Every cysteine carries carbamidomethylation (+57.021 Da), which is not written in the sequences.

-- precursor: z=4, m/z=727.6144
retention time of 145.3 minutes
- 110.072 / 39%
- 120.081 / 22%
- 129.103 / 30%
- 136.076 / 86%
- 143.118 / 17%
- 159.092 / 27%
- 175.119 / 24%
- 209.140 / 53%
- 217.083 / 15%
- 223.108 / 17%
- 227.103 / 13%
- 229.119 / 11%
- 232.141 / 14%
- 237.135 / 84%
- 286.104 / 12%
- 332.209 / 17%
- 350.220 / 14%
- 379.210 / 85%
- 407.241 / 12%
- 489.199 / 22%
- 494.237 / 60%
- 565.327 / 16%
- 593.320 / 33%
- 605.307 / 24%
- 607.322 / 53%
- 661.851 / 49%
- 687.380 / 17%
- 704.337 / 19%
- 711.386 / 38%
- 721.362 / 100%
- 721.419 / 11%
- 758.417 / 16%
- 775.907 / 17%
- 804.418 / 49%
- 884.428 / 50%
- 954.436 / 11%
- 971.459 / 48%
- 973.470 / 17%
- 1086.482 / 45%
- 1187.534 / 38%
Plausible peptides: {"HVLGWKPEFDLVEGLTDSYNLDFGR": "very high"}
Explained intensity: 90% | Bonds covered: 20 of 24 | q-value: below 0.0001 | Neutral mass: 2906.428 Da | Residues the ladder does not order: H1-V2, P7-D10
Fragment annotation: 175.119 = y1, 232.141 = y2, 379.210 = y3, 494.237 = y4, 607.322 = y5, 721.362 = y6, 884.428 = y7, 971.459 = y8, 1086.482 = y9, 1187.534 = y10, 237.135 = b2, 350.220 = b3, 407.241 = b4, 593.320 = b5, 721.419 = b6, 605.307 = b10²⁺, 661.851 = b11²⁺, 711.386 = b12²⁺, 775.907 = b13²⁺, 804.418 = b14²⁺, 704.337 = y6-NH3, 954.436 = y8-NH3, 332.209 = b3-H2O, 209.140 = a2, 565.327 = a5, 217.083 = internal-TD, 227.103 = internal-PE, 229.119 = internal-DL, 489.199 = internal-PEFD, 110.072 = immonium H, 120.081 = immonium F, 136.076 = immonium Y, 159.092 = immonium W

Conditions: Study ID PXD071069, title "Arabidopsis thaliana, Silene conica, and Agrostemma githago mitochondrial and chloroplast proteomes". Conditions of this sample: organism: Arabidopsis thaliana; strain: Col-0; material: purified chloroplasts from rosette leaves; time: about 9 weeks after sowing; medium: potting mix, short day (10 h light); extract: PreOmics iST lysis, S-trap tryptic digest. The digestion used trypsin. Tandem mass spectra were obtained on Q Exactive HF by means of HCD fragmentation.